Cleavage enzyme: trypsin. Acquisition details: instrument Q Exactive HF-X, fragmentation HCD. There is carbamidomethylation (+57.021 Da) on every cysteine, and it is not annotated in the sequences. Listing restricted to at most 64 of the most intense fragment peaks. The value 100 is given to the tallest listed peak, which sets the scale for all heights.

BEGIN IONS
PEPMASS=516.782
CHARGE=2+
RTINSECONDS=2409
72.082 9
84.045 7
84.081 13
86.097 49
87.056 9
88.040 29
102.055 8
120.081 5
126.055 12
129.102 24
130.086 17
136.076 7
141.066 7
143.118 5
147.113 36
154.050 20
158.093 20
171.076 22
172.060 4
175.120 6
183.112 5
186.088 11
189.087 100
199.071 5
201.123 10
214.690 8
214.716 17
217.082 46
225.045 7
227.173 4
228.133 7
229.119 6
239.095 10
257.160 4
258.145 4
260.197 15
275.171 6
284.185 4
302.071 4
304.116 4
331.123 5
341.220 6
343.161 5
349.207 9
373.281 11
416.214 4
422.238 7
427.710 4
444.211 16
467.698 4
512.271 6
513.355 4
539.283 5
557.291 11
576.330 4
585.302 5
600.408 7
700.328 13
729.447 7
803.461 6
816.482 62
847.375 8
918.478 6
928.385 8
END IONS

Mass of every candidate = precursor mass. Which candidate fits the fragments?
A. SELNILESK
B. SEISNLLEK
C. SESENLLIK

The answer is C. Compare the matched b and y ions: 5 for A, 3 for B and 8 for C.

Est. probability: 0.99
Annotated peaks:
84.045 → immonium E-H2O
84.081 → immonium K-NH3
86.097 → immonium L/I
87.056 → immonium N
102.055 → immonium E
129.102 → y1-H2O
130.086 → y1-NH3
147.113 → y1
189.087 → a2
199.071 → b2-H2O
217.082 → b2
228.133 → int NL
260.197 → y2
304.116 → b3
331.123 → int SEN
341.220 → int NLL
373.281 → y3
444.211 → int SENL
600.408 → y5
729.447 → y6
816.482 → y7